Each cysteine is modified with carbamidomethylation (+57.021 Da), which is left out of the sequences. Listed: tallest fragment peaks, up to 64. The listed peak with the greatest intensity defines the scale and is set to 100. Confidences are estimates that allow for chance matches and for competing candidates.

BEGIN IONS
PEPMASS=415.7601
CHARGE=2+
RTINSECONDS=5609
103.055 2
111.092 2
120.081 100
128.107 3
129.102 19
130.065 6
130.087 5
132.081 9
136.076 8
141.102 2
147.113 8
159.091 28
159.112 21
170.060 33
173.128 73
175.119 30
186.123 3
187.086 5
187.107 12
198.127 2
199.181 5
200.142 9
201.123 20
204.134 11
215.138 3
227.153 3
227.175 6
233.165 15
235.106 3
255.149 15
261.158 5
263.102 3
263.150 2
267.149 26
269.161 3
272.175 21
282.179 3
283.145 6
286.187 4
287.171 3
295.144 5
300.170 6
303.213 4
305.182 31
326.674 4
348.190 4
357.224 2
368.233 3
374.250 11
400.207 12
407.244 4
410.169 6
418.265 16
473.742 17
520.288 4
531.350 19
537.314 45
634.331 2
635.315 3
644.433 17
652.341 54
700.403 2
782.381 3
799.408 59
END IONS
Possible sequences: {"WLIITGK": "firm, 99%"}
Modified residues: none
Monoisotopic mass: 829.5062 Da
Share of listed intensity explained: 26%
Backbone bonds with an ion: 6 of 6
Protein match: Solute carrier family 22 member 22 (Slc22a22, Q8R0S9)
Measured neutral mass: 829.506 Da
Peaks accounted for: y1 (147.113) | y2 (204.134) | y3 (305.182) | y4 (418.265) | y5 (531.350) | y6 (644.433) | b2 (300.170) | y1-H2O (129.102) | y1-NH3 (130.087) | y2-H2O (186.123) | y2-NH3 (187.107) | y3-H2O (287.171) | y4-NH3++ (201.123) | a2 (272.175) | p-NH3++ (407.244) | Imm-W (159.091)
Probable co-eluting peptide: VSIFFDYAKR (3+, m/z 415.89): y1 (175.119) | y2 (303.213) | y3 (374.250) | y4 (537.314) | y5 (652.341) | y6 (799.408)

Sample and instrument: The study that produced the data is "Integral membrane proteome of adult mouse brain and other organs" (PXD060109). The sample was obtained from Mus musculus. Experimental condition: genotype: wild type; material: kidney; extract: integral membrane fraction (carbonate-extracted); time: adult. Proteins were subjected to digestion with trypsin.